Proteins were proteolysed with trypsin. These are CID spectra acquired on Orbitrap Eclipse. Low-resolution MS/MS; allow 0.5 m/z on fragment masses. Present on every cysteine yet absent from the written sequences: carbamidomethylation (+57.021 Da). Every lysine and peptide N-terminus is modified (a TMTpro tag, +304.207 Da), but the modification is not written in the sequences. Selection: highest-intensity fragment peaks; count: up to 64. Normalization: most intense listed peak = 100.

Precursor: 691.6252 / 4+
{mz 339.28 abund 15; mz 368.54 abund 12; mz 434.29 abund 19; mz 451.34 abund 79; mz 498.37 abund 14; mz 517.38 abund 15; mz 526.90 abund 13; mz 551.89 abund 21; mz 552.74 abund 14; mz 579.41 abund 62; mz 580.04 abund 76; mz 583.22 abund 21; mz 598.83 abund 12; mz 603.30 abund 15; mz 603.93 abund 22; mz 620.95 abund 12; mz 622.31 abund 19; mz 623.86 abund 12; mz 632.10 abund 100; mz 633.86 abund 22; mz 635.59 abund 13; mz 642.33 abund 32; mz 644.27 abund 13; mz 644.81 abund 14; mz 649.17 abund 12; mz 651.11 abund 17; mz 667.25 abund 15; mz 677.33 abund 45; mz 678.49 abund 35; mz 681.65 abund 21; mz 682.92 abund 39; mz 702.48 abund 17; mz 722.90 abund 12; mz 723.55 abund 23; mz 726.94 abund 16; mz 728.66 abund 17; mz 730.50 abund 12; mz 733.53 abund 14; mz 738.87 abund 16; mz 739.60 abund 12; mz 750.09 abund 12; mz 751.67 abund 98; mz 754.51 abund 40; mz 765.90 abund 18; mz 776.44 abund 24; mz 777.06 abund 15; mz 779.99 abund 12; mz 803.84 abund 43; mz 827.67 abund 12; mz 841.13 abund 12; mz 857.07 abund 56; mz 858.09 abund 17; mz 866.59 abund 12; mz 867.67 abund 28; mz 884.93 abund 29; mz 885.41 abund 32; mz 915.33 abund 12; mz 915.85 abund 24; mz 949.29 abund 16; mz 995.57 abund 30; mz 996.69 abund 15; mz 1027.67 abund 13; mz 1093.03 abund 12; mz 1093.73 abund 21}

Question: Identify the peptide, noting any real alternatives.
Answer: YAGSALQYEDVGTAVQNLQK
Chance of being right: 0.99

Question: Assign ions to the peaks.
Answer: y1 = 451.34, y2 = 579.41, y6^2 = 517.38, y9^2 = 632.10, y10^2 = 681.65, y11^2 = 738.87, y12^2 = 803.84, y13^2 = 885.41, y14^2 = 949.29, b5 = 754.51, b7 = 995.57, b11^2 = 751.67, b12^2 = 779.99, b18^2 = 1093.03, b14-H2O^2 = 857.07, b17-H2O^2 = 1027.67, y1-NH3 or b6^2 = 434.29, b7+i = 996.69

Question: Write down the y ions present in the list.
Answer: y1, y2, y6, y9, y10, y11, y12, y13 and y14.

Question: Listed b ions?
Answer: b5, b7, b11, b12 and b18.